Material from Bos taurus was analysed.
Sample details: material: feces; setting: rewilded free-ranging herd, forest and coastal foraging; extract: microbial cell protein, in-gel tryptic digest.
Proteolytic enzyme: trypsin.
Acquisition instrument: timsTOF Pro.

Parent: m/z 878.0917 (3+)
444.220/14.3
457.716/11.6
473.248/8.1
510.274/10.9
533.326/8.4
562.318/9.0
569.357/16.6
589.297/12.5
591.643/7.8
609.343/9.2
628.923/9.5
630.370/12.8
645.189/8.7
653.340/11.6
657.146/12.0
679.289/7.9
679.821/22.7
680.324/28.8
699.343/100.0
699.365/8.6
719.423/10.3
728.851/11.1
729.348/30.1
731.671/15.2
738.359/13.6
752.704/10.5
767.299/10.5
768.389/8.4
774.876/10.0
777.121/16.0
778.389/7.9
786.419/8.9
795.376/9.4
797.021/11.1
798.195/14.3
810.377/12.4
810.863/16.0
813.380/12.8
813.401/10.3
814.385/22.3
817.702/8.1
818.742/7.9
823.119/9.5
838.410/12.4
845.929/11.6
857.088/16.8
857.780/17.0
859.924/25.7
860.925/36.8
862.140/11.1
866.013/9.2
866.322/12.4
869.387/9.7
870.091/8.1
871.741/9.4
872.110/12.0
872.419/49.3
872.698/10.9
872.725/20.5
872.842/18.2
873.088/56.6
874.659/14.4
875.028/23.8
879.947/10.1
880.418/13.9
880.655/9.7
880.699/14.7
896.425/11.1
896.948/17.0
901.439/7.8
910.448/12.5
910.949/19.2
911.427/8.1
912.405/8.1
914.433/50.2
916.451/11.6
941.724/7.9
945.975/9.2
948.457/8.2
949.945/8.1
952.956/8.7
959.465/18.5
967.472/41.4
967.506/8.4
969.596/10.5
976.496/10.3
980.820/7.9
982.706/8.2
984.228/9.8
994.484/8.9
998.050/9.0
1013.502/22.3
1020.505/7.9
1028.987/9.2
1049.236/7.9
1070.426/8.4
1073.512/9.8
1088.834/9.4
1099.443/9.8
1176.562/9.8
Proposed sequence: FFKPAM(ox)PFDLM(ox)VYVTNPDGSPAR
Match probability: 90%
Other contenders: none close
Modifications: oxidation on M6 and oxidation on M11 | Chemical formula: C121H178N28O34S2 | Cleavages seen: 8 of 22 | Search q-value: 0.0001 | Source protein: Complement C3 (C3, Q2UVX4) | Measured neutral mass: 2631.253 Da | Residues the ladder does not order: F1-M6, P7-D9, L10-V12, P17-D18, G19-R23
Ion assignments:
457.716  y9^2
699.343  y7
728.851  b12^2
738.359  b6
768.389  y14^2
795.376  y8-H2O
810.377  b13^2
813.380  y8
859.924  b14^2
872.419  precursor-NH3^3
896.425  y9-H2O
901.439  b15-H2O^2
910.448  b15^2
910.949  b15^2+i
914.433  y9
967.472  b16^2
1013.502  y10
1073.512  b18^2
1176.562  y11